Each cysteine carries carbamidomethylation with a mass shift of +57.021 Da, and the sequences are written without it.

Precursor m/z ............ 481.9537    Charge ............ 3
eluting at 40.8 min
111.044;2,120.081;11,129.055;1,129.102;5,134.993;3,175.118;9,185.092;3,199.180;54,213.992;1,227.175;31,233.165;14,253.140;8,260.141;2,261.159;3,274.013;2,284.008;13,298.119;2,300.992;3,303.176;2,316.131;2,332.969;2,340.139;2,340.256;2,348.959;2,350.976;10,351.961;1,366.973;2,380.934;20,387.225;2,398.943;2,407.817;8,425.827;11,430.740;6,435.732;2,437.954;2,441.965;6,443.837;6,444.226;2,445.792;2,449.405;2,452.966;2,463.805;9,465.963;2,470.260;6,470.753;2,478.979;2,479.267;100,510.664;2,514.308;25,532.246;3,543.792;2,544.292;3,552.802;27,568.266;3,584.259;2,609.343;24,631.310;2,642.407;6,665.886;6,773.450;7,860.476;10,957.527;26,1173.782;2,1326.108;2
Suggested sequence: LLLFPSMKPNKR (secure, 99%)
Modified residues: none; Error: -2.7 ppm; Share of listed intensity explained: 72%; Bond coverage: 9 of 11; From protein: Axonemal dynein light chain domain-containing protein 1 (AXDND1, Q5T1B0); Position in protein: 207-218; Precursor neutral mass: 1442.839 Da
Peak identities: 175.118 is y1, 514.308 is y4, 642.407 is y5, 773.450 is y6, 387.225 is y6^2, 860.476 is y7, 430.740 is y7^2, 957.527 is y8, 479.267 is y8^2, 552.802 is y9^2, 609.343 is y10^2, 665.886 is y11^2, 227.175 is b2, 340.256 is b3, 470.260 is y8-18^2, 470.753 is y8-17^2, 543.792 is y9-18^2, 544.292 is y9-17^2, 199.180 is a2, 185.092 is internal PS, 233.165 is internal LF-28, 260.141 is internal MK, 261.159 is internal LF, 298.119 is internal PSM-18, 316.131 is internal PSM, 444.226 is internal PSMK, 120.081 is Imm-F

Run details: Taxonomy: Homo sapiens. The proteins underwent trypsin digestion. Spectra were acquired by HCD fragmentation.